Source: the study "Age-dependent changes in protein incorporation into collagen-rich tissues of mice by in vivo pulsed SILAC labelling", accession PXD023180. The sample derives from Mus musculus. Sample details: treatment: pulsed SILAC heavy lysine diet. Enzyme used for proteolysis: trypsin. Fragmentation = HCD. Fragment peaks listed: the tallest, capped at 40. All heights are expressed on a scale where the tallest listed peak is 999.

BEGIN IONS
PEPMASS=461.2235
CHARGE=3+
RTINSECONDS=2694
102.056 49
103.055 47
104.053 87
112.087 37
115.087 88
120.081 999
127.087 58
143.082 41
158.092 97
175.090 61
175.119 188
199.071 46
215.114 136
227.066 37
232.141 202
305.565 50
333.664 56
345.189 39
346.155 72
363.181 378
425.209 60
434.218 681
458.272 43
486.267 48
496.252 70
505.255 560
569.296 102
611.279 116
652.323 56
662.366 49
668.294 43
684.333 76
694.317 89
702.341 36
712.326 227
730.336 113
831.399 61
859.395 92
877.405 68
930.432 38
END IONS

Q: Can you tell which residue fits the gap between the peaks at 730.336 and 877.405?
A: The distance between the peaks is 147.069, which fits the residue mass of phenylalanine (F), 147.068.

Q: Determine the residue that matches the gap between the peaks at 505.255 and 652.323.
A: The spacing of 147.068 matches phenylalanine (F), whose residue mass is 147.068.

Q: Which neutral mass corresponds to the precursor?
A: 1380.649 Da, i.e. (m/z − 1.00728) × 3.

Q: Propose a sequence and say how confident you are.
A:
  EDLRDTFAAMGR (confidence 0.99)

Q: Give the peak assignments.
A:
102.056,a1
104.053,imm M
112.087,imm R-NH3
115.087,internal-AA-CO
120.081,imm F
143.082,internal-AA
158.092,y1-NH3
175.119,y1
215.114,y2-NH3
227.066,b2-H2O
232.141,y2
346.155,y3-NH3
363.181,y3
434.218,y4
486.267,internal-LRDT
496.252,b4-H2O
505.255,y5
569.296,y10++
611.279,b5-H2O
652.323,y6
702.341,a6
712.326,b6-H2O
730.336,b6
859.395,b7-H2O
877.405,b7
930.432,b8-H2O

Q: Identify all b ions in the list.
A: b6 and b7.